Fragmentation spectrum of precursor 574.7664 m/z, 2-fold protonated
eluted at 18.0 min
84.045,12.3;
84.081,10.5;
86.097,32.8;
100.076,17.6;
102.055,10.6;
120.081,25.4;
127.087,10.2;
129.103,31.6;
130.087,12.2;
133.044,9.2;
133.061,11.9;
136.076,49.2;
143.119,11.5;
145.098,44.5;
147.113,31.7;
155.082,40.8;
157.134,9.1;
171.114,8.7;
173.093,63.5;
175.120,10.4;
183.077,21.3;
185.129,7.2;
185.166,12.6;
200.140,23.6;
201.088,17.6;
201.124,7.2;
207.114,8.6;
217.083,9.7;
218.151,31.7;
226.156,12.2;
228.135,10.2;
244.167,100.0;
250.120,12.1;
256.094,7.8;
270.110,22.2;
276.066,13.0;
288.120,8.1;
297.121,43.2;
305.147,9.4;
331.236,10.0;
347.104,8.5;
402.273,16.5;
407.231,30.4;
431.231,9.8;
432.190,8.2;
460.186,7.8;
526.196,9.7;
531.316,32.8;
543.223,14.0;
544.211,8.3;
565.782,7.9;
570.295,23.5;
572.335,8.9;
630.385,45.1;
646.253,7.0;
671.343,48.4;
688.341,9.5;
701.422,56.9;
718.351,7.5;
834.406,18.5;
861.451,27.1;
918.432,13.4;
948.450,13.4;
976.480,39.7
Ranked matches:
#1 EANYTYYPK 99%
Modifications: none | Precursor mass error: -0.3 ppm | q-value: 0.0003 | Precursor neutral mass: 1147.518 Da | Order taken from the database: E1-A2
Identified fragments:
- 84.05: immonium E-H2O
- 84.08: immonium K-NH3
- 102.06: a1
- 129.10: y1-H2O
- 130.09: y1-NH3
- 136.08: immonium Y
- 147.11: y1
- 173.09: a2
- 183.08: b2-H2O
- 201.09: b2
- 226.16: y2-H2O
- 244.17: y2
- 297.12: b3-H2O
- 407.23: y3
- 460.19: b4-H2O
- 570.30: y4
- 671.34: y5
- 834.41: y6
- 948.45: y7

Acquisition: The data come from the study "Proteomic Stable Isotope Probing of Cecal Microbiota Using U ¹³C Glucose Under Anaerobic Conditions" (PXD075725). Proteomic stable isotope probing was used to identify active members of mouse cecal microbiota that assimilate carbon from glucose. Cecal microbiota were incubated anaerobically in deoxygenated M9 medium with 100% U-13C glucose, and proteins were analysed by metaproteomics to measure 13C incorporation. Experimental condition: organism: mouse cecal microbiota; treatment: 100% U-13C glucose labelling; medium: deoxygenated M9 medium with 0.3 g/L sodium thioglycolate; setting: anaerobic incubation. Peptides were produced with trypsin as the protease. The instrument in this experiment was Orbitrap Fusion Lumos; ions were fragmented by HCD.